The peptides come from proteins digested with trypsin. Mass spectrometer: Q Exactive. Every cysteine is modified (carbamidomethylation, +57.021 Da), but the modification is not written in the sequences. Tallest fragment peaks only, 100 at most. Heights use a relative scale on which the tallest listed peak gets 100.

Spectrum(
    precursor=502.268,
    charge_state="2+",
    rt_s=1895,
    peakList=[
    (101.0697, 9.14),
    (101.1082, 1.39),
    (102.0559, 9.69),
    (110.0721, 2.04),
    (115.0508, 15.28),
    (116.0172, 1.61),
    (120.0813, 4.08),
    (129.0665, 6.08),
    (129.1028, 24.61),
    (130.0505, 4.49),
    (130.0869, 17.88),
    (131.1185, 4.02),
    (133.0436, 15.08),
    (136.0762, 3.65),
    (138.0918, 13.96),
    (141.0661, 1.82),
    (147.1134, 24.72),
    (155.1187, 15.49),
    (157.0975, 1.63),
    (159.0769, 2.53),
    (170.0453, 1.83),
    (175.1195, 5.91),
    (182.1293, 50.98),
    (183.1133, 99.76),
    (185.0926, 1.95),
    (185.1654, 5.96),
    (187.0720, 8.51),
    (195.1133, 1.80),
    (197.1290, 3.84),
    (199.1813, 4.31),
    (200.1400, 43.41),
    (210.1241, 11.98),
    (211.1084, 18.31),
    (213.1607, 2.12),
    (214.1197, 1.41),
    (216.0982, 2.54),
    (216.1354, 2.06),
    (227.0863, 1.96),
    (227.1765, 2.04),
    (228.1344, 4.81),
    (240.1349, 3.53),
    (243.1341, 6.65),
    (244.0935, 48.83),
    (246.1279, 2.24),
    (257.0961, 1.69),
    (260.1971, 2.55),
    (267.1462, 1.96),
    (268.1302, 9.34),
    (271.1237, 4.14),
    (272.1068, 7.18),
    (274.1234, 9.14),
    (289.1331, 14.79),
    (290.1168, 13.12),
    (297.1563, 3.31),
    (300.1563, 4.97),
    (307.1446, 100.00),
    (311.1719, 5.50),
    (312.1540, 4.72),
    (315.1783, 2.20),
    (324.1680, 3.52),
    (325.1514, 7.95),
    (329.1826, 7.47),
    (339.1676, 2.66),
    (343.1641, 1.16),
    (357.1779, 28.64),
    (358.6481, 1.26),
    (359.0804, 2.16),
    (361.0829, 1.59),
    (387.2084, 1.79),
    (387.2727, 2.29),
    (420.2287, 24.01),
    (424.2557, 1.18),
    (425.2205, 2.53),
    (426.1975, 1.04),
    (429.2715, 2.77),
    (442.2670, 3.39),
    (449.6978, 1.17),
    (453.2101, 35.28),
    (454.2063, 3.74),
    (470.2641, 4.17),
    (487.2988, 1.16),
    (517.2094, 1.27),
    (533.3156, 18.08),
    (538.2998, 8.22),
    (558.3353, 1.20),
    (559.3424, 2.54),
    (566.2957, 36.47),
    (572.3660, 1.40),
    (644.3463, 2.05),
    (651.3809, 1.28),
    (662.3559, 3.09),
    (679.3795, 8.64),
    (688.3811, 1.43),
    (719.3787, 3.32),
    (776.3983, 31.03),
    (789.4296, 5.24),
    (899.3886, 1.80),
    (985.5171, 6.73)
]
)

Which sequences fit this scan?
QVGGELICK (prob. 0.99)

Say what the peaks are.
y1 147.1134
y2 307.1446
y3 420.2287
y4 533.3156
y5 662.3559
y6 719.3787
y7 776.3983
b2 228.1344
y1-H2O 129.1028
y1-NH3 130.0869
y2-H2O 289.1331
y2-NH3 290.1168
y5-H2O 644.3463
b2-H2O 210.1241
b2-NH3 211.1084
b3-H2O 267.1462
b3-NH3 268.1302
b4-H2O 324.1680
b4-NH3 325.1514
b5-H2O 453.2101
b6-H2O 566.2957
b7-H2O 679.3795
a1 101.0697
a2 200.1400
GG internal 115.0508
VG internal 157.0975
GE-CO internal 159.0769
GE internal 187.0720
LI-CO internal 199.1813
VGG internal 214.1197
LI internal 227.1765
EL internal 243.1341
GGE internal 244.0935
IC-CO internal 246.1279
IC internal 274.1234
GEL internal 300.1563
VGGE internal 343.1641
GGEL internal 357.1779
LIC internal 387.2084
imm. K 101.1082
imm. E 102.0559
imm. C(cam) 133.0436

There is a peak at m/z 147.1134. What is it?
For m/z 147.1134, the assignment is y1: the last residue (K), charge 1+.

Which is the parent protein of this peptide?
Small ribosomal subunit protein uS8 (rpsH, A0A0B7GXN3, Treponema phagedenis), residues 122 to 130; number of other genes with the same peptide: 2.

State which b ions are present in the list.
b2.

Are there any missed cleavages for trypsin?
Missed cleavages: none.